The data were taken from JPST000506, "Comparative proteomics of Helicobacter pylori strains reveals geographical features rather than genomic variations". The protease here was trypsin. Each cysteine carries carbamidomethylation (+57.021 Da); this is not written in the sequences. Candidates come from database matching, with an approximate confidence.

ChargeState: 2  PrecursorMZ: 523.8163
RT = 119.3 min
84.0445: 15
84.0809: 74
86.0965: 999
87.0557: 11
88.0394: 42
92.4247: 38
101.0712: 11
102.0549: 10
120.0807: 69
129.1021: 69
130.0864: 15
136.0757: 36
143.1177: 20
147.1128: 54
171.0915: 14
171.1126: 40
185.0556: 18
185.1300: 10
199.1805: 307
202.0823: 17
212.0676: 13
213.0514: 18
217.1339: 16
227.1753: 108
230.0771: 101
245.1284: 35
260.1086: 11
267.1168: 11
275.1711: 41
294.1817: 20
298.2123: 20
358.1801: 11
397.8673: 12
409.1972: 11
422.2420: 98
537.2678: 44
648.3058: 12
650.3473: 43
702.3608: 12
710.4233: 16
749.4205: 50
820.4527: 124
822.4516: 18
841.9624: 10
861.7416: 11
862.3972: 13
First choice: IIAVLDFGAK - firm
Modifications: none
Formula: C50H83N11O13
Calculated monoisotopic mass: 1045.6172 Da
Mass error: +0.8 ppm
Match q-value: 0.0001
Protein match: Carbamoyl phosphate synthase small chain (carA, O25835)
Taxon: Helicobacter pylori
Measured neutral mass: 1045.618 Da
Residues the ladder does not order: G8-A9
Assignments: 84.0809 (imm. K-17); 86.0965 (imm. L/I); 88.0394 (imm. D); 120.0807 (imm. F); 129.1021 (y_1-18); 130.0864 (y_1-17); 143.1177 (int(AV-28)); 147.1128 (y_1); 171.1126 (int(AV)); 185.1300 (int(IA)); 199.1805 (a_2); 227.1753 (b_2); 275.1711 (y_3); 298.2123 (b_3); 422.2420 (y_4); 537.2678 (y_5); 650.3473 (y_6); 749.4205 (y_7); 820.4527 (y_8)